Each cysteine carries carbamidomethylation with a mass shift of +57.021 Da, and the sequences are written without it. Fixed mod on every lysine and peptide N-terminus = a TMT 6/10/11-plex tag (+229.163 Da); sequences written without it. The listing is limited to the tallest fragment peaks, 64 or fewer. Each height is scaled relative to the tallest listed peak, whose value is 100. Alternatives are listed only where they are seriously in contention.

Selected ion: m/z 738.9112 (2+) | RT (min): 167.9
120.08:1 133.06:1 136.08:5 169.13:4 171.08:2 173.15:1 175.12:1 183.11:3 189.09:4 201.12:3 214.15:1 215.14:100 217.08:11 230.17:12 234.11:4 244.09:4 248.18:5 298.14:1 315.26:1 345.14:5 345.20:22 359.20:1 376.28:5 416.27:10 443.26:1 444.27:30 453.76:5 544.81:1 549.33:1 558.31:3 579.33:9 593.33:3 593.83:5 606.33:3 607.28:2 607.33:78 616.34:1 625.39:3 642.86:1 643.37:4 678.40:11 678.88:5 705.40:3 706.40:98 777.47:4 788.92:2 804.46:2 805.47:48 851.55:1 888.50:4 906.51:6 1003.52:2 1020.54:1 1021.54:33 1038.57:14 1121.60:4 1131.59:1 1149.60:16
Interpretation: DVYVVTDQIPV (99%)
Modified residues: only the fixed ones; Theoretical neutral mass: 1475.8075 Da; Error: +0.3 ppm; Bonds covered: 9 of 10; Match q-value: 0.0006; Termini: one end was not made by the enzyme; Stretches of unproven order: P10-V11
Assignments: 215.14 -> y2+ | 706.40 -> b4+ | 607.33 -> b3+ | 805.47 -> b5+ | 1021.54 -> b7+ | 444.27 -> b2+ | 345.20 -> b1+ | 1149.60 -> b8+ | 230.17 -> cleaved tag | 678.40 -> a4+ | 217.08 -> internal-TD | 416.27 -> a2+ | 579.33 -> a3+ | 906.51 -> b6+ | 136.08 -> immonium Y | 345.14 -> internal-TDQ | 244.09 -> internal-DQ | 189.09 -> internal-TD-CO | 777.47 -> a5+ | 888.50 -> b6-H2O+ | 1121.60 -> a8+ | 183.11 -> internal-VT-H2O | 201.12 -> internal-VT | 1003.52 -> b7-H2O+ | 1131.59 -> b8-H2O+

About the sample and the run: Taxonomy: Homo sapiens. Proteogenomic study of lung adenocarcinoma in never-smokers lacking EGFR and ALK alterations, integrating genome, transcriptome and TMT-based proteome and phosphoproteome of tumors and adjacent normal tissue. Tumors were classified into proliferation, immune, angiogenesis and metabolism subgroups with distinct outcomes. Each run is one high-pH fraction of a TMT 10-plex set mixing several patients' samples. Experimental condition: material: lung tissue; clinical group: never-smoker lung adenocarcinoma without EGFR or ALK alteration; extract: tryptic peptides, high-pH reversed-phase fraction, global proteome; fraction: 3. Digestion: trypsin. The measurements used Q Exactive as the mass spectrometer and HCD for fragmentation.